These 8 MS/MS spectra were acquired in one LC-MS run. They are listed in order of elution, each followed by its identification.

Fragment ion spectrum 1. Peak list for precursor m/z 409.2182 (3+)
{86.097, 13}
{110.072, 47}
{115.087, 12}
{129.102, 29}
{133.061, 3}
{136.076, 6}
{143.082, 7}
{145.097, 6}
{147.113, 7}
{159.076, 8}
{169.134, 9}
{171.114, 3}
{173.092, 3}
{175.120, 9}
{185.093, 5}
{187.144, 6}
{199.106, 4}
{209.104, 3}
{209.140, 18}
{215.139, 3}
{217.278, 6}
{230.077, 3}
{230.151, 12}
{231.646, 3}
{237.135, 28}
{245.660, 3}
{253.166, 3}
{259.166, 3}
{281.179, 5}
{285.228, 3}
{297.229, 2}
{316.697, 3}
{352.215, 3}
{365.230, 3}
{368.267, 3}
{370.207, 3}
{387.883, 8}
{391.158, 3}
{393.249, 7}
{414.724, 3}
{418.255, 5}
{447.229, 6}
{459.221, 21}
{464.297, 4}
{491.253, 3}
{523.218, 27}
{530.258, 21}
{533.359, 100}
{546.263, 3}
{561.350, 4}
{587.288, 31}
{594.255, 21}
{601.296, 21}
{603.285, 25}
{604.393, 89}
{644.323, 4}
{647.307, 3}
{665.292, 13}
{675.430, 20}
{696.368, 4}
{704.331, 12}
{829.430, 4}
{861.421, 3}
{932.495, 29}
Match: HVKPVAAGGDM(+15.99)K
Estimated probability: 0.99
Calculated mass: 1224.6285 Da; Bond coverage: 8 of 11; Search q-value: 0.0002
Matched peaks: 147.113: y1, 523.218: y5, 594.255: y6, 665.292: y7, 861.421: y9, 237.135: b2, 365.230: b3, 231.646: b4++, 561.350: b5, 281.179: b5++, 316.697: b6++, 352.215: b7++, 932.495: b10, 129.102: y1-H2O, 230.151: y2-CH4SO, 459.221: y5-CH4SO, 530.258: y6-CH4SO, 601.296: y7-CH4SO, 209.140: a2, 533.359: a5, 387.883: p-CH4SO+++, 230.077: GGD internal, 110.072: imm H

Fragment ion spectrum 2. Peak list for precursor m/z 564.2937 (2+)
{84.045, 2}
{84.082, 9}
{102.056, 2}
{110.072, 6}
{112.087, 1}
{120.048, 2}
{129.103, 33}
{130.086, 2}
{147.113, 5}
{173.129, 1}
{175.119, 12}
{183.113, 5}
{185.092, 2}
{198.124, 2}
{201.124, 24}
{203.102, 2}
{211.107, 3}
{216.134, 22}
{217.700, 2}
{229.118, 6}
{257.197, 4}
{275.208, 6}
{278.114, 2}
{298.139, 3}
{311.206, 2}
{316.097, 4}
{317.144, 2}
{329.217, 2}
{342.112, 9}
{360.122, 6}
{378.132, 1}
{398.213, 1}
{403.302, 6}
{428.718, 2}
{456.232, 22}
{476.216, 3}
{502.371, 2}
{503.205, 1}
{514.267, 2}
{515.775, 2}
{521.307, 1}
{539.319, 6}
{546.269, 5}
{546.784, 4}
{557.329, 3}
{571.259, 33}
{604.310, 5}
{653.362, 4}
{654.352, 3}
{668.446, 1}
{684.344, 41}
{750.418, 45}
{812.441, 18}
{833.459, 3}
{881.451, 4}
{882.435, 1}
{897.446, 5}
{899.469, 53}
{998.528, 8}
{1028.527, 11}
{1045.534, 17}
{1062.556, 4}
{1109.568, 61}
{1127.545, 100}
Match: EVSKIDGSHR
Estimated probability: 0.99
Calculated mass: 1126.5731 Da; Bond coverage: 6 of 9; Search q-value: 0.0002
Matched peaks: 175.119: y1, 456.232: y4, 571.259: y5, 684.344: y6, 812.441: y7, 899.469: y8, 229.118: b2, 557.329: b5, 398.213: y7-NH3++, 211.107: b2-H2O, 298.139: b3-H2O, 539.319: b5-H2O, 654.352: b6-H2O, 102.056: a1, 201.124: a2, 311.206: SKI-H2O internal, 329.217: SKI internal, 84.045: imm E-H2O, 84.082: imm K-NH3, 110.072: imm H, 112.087: imm R-NH3

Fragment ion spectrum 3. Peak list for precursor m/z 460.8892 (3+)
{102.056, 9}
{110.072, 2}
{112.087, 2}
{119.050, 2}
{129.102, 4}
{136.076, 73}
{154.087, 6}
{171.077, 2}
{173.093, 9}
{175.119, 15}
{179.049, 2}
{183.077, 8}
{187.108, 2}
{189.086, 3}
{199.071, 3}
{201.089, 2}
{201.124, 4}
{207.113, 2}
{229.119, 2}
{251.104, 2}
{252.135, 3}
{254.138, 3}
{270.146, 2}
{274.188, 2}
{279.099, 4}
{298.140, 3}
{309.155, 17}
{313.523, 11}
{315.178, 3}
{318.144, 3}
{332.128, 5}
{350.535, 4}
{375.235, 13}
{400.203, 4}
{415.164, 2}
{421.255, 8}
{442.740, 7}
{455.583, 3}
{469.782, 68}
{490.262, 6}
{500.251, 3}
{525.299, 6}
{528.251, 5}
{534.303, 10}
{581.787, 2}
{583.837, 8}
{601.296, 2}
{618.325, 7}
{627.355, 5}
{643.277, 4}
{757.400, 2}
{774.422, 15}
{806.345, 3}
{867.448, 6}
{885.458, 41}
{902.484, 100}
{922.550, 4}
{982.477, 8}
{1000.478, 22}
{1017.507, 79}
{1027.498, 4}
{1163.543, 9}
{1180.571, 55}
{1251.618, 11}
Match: EAYDQRQDTVR
Estimated probability: 0.99
Calculated mass: 1379.6430 Da; Bond coverage: 10 of 10; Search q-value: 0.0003
Matched peaks: 175.119: y1, 274.188: y2, 375.235: y3, 490.262: y4, 618.325: y5, 774.422: y6, 902.484: y7, 1017.507: y8, 1180.571: y9, 1251.618: y10, 201.089: b2, 601.296: y5-NH3, 757.400: y6-NH3, 885.458: y7-NH3, 442.740: y7-H2O++, 1000.478: y8-NH3, 500.251: y8-H2O++, 1163.543: y9-NH3, 581.787: y9-H2O++, 183.077: b2-H2O, 102.056: a1, 173.093: a2, 201.124: TV internal, 251.104: YD-CO internal, 279.099: YD internal, 528.251: DQRQ internal, 112.087: imm R-NH3, 136.076: imm Y

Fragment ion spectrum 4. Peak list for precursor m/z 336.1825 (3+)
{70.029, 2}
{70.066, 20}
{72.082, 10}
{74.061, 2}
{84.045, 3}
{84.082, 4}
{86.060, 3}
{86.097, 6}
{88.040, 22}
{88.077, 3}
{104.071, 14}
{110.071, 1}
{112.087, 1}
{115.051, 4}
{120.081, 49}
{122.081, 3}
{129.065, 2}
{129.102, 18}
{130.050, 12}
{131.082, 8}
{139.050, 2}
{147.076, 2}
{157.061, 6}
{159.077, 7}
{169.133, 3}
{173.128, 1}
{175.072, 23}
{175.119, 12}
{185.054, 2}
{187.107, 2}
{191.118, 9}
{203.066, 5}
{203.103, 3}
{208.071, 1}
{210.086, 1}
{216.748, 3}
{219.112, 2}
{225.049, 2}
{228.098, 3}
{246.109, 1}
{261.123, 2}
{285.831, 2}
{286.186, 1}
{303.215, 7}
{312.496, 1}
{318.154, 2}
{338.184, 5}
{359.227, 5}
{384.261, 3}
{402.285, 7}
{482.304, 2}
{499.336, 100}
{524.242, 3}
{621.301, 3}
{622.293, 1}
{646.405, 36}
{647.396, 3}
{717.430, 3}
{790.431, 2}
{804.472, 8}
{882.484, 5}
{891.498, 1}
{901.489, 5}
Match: DSSAFPVKR
Estimated probability: 0.99
Calculated mass: 1005.5243 Da; Bond coverage: 8 of 8; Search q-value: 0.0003
Matched peaks: 175.119: y1, 303.215: y2, 402.285: y3, 499.336: y4, 646.405: y5, 717.430: y6, 359.227: y6++, 804.472: y7, 891.498: y8, 203.066: b2, 286.186: y2-NH3, 482.304: y4-NH3, 185.054: b2-H2O, 88.040: a1, 175.072: a2, 131.082: SA-CO internal, 159.077: SA internal, 191.118: AF-CO internal, 219.112: AF internal, 228.098: SSA-H2O internal, 246.109: SSA internal, 70.066: imm P, 72.082: imm V, 84.082: imm K-NH3, 112.087: imm R-NH3, 120.081: imm F

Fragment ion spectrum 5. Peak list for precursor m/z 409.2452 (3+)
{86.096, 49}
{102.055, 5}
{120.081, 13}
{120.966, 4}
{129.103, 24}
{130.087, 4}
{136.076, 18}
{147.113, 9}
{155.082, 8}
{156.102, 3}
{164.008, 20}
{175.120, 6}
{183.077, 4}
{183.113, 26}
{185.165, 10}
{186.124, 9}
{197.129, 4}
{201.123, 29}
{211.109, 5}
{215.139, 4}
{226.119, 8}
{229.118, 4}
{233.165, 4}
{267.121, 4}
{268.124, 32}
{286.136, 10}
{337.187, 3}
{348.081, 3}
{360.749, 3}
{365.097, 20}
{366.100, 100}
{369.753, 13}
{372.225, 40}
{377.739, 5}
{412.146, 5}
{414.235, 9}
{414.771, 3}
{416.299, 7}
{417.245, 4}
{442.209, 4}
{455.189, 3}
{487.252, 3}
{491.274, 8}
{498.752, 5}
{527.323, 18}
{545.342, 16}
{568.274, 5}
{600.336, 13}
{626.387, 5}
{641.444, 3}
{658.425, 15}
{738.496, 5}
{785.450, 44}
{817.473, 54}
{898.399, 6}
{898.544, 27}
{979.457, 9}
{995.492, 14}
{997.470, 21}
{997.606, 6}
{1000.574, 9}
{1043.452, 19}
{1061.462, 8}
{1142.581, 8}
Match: EVVLGKLDPQK
Estimated probability: 0.99
Calculated mass: 1224.7078 Da; Bond coverage: 7 of 10; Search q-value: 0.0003
Matched peaks: 147.113: y1, 372.225: y3, 487.252: y4, 600.336: y5, 785.450: y7, 898.544: y8, 997.606: y9, 229.118: b2, 626.387: b6, 129.103: y1-H2O, 130.087: y1-NH3, 211.109: b2-H2O, 102.055: a1, 201.123: a2, 414.235: GKLD internal, 86.096: imm L/I

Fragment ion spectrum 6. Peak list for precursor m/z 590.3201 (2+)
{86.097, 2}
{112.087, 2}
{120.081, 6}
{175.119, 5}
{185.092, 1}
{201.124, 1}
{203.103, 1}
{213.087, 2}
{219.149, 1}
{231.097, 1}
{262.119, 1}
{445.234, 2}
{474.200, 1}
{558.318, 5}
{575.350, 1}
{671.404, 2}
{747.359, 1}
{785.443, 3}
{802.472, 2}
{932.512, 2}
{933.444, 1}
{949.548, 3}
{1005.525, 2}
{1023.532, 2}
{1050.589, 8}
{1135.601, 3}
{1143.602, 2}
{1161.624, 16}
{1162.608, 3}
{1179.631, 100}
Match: ETFNIIMRR
Estimated probability: 0.99
Calculated mass: 1178.6230 Da; Bond coverage: 5 of 8; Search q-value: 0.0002
Matched peaks: 175.119: y1, 575.350: y4, 802.472: y6, 949.548: y7, 1050.589: y8, 231.097: b2, 1005.525: b8, 445.234: y3-NH3, 558.318: y4-NH3, 671.404: y5-NH3, 785.443: y6-NH3, 932.512: y7-NH3, 213.087: b2-H2O, 474.200: b4-H2O, 203.103: a2, 1179.631: p, 86.097: imm L/I, 112.087: imm R-NH3, 120.081: imm F

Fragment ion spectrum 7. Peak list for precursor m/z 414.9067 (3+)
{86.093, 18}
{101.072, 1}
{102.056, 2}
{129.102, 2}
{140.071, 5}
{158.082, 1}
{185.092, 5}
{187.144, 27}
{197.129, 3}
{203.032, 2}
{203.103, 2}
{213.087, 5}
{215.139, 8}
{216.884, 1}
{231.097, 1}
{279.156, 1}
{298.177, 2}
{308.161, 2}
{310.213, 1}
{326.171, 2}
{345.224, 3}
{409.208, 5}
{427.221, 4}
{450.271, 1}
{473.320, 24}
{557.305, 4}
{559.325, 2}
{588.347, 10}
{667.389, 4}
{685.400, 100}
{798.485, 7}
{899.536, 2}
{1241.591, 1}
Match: ETITIPDLRGK
Estimated probability: 0.99
Calculated mass: 1241.6980 Da; Bond coverage: 6 of 10; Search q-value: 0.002
Matched peaks: 473.320: y4, 588.347: y5, 685.400: y6, 798.485: y7, 899.536: y8, 450.271: y8++, 231.097: b2, 129.102: y1-H2O, 667.389: y6-H2O, 213.087: b2-H2O, 326.171: b3-H2O, 427.221: b4-H2O, 102.056: a1, 203.103: a2, 187.144: TI-CO internal, 197.129: TI-H2O internal, 215.139: TI internal

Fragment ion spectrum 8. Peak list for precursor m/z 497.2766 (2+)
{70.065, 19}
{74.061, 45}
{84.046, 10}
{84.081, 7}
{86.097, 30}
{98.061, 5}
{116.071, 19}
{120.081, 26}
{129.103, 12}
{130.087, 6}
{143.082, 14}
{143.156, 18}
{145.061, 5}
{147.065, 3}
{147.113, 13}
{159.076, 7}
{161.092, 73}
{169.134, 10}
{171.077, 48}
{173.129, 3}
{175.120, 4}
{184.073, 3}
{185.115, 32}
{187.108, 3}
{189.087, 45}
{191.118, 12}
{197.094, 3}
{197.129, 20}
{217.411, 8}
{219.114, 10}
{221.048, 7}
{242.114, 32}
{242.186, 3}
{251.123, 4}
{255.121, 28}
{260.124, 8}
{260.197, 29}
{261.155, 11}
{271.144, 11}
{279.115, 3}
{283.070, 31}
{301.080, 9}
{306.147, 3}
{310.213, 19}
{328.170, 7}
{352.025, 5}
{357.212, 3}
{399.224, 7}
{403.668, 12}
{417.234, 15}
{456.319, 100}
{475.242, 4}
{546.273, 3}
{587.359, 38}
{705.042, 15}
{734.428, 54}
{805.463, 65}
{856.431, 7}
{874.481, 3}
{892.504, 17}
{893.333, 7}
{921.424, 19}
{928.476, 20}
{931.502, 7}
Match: TSAFMPVLK
Estimated probability: 0.99
Calculated mass: 992.5365 Da; Bond coverage: 7 of 8; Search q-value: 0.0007
Matched peaks: 147.113: y1, 260.197: y2, 456.319: y4, 587.359: y5, 734.428: y6, 805.463: y7, 892.504: y8, 189.087: b2, 260.124: b3, 129.103: y1-H2O, 130.087: y1-NH3, 242.186: y2-H2O, 874.481: y8-H2O, 171.077: b2-H2O, 242.114: b3-H2O, 74.061: a1, 161.092: a2, 159.076: SA internal, 169.134: PV-CO internal, 191.118: AF-CO internal, 197.129: PV internal, 219.114: AF internal, 251.123: FM-CO internal, 279.115: FM internal, 306.147: SAF internal, 310.213: PVL internal, 328.170: MPV internal, 70.065: imm P, 84.081: imm K-NH3, 86.097: imm L/I, 120.081: imm F

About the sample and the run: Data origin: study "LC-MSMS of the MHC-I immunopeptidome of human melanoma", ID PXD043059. Sample source (organism): Homo sapiens. Experimental condition: extract: MHC class I immunoprecipitated peptides. The peptides were not produced by a protease digestion step. The data come from orbitrap.